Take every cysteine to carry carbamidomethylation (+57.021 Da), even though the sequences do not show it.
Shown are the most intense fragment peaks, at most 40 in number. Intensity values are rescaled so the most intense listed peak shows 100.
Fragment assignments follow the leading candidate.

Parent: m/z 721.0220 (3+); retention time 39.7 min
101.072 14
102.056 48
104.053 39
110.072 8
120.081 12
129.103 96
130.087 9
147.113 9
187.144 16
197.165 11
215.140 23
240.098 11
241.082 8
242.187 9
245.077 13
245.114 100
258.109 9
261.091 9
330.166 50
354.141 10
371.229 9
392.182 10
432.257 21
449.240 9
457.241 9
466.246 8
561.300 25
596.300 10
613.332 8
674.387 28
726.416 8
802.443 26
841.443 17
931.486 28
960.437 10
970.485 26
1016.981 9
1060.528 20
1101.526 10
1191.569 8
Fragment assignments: 101.072 = Q immonium; 102.056 = E immonium; 104.053 = M immonium; 129.103 = y1-H2O; 130.087 = y1-NH3; 147.113 = y1; 240.098 = internal EQ-H2O; 242.187 = b2; 245.077 = internal DE; 258.109 = internal EQ; 261.091 = internal EM; 371.229 = b3; 432.257 = y3; 457.241 = y7-H2O++; 466.246 = y7++; 561.300 = y4; 596.300 = b5-NH3; 613.332 = b5; 674.387 = y5; 726.416 = b6; 802.443 = y6; 841.443 = b7; 931.486 = y7; 960.437 = y15++; 970.485 = b8; 1016.981 = y16++; 1060.528 = y8; 1101.526 = b9; 1191.569 = y9
Top candidate: KLEQNLDEMEEQLEREK
ID confidence: secure, 99%
Runners-up: none close
Modified residues: none
Chemical formula: C89H149N25O35S
Monoisotopic mass: 2160.0369 Da
Bond coverage: 14 of 16
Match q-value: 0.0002
Stretches of unproven order: Q4-N5, R15-E16

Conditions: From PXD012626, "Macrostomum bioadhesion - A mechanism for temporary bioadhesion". Sample from Macrostomum lignano. Recorded for this sample: strain: DV1; material: tail tissue; extract: deglycosylated. The sample was digested using Lys-N. Spectra from Q Exactive, fragmentation method HCD.